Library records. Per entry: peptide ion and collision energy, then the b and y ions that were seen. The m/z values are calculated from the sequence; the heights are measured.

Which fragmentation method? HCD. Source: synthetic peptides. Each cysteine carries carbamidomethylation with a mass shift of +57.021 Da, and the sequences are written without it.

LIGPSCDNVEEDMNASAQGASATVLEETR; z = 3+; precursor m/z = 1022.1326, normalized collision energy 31
175.1190;563 = y1
227.1754;117 = b2
276.1666;191 = y2
284.1969;57 = b3
324.1716;143 = y5(2+)
405.2092;236 = y3
459.7482;18 = y8(2+)
468.2816;13 = b5
503.2642;15 = y9(2+)
534.2518;247 = y4
628.3123;195 = b6
631.3228;35 = y12(2+)
647.3359;477 = y5
710.3574;87 = y14(2+)
743.3392;325 = b7
746.4043;175 = y6
847.4520;474 = y7
857.3822;17 = b8
918.4891;477 = y8
956.4506;317 = b9
1005.5211;999 = y9
1076.5582;78 = y10
1085.4932;180 = b10
1133.5797;880 = y11
1214.5358;43 = b11
1261.6383;171 = y12
1329.5627;83 = b12
1332.6754;241 = y13
1419.7074;379 = y14
1460.6031;93 = b13
1604.7875;8 = y16
1645.6832;13 = b15
1732.7153;28 = b16

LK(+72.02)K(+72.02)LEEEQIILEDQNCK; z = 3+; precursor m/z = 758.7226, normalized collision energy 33
147.1128;191 = y1
307.1435;42 = y2
314.2074;657 = b2
378.7287;108 = b5(2+)
443.2500;549 = b6(2+)
507.7713;345 = b7(2+)
514.3235;999 = b3
571.8006;86 = b8(2+)
627.4076;576 = b4
628.3427;173 = b9(2+)
756.4502;567 = b5
880.9222;260 = y14(2+)
885.4928;618 = b6
1014.5353;329 = b7
1142.5940;659 = b8
1255.6780;193 = b9

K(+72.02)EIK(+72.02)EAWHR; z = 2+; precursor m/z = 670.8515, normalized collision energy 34
175.1190;536 = y1
312.1779;322 = y2
330.1660;707 = b2
443.2500;383 = b3
449.7301;92 = y6(2+)
498.2572;241 = y3
506.2722;116 = y7(2+)
569.2943;457 = y4
570.7935;55 = y8(2+)
643.3661;29 = b4
698.3369;630 = y5
772.4087;38 = b5
843.4458;38 = b6
898.4530;852 = y6
1011.5370;999 = y7
1140.5796;482 = y8
1166.5841;43 = b8